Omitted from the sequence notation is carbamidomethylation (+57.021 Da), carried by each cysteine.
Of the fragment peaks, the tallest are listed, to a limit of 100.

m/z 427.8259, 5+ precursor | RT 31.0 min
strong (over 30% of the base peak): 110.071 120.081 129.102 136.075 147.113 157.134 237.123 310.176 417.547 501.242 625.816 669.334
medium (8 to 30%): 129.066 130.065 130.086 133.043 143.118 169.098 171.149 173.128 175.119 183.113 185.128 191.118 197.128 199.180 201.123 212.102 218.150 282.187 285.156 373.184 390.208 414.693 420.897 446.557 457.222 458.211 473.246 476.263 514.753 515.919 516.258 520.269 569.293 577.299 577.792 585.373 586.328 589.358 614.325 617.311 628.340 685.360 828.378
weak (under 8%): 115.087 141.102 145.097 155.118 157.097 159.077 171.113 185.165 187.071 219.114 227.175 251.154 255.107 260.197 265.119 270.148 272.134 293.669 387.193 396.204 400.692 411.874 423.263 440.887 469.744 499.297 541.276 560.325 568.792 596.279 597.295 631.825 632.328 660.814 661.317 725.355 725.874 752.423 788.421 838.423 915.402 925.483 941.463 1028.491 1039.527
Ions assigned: 147.11: y1, 310.18: y2, 423.26: y3, 560.33: y4, 788.42: y6, 925.48: y7, 1039.53: y8, 520.27: y8²⁺, 577.30: y9²⁺, 625.82: y10²⁺, 417.55: y10³⁺, 669.33: y11²⁺, 446.56: y11³⁺, 725.87: y12²⁺, 272.13: b2, 373.18: b3, 501.24: b4, 614.33: b5, 685.36: b6, 129.10: y1-H2O, 130.09: y1-NH3, 617.31: y10-NH3²⁺, 660.81: y11-NH3²⁺, 255.11: b2-NH3, 597.30: b5-NH3, 473.25: a4, 586.33: a5, 499.30: internal RTQI, 110.07: immonium H, 136.08: immonium Y, 661.32: y11-NH3²⁺+i
Assignment: DRTQIALSPNNHEVHIYK [very strong]
Mods: none
Molecular formula: C93H147N29O29
Theoretical neutral mass: 2134.0919 Da
Explained intensity: 44%
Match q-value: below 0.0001
Measured neutral mass: 2134.093 Da

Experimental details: The study's record names Homo sapiens and Mus musculus. Sample conditions: strain: C57BL/6; material: cerebellum; genotype: Sacs knockout; extract: whole tissue lysate (8 M urea); method: Orbitrap Exploris 480. Proteolysis: trypsin. Peptides were fragmented with HCD.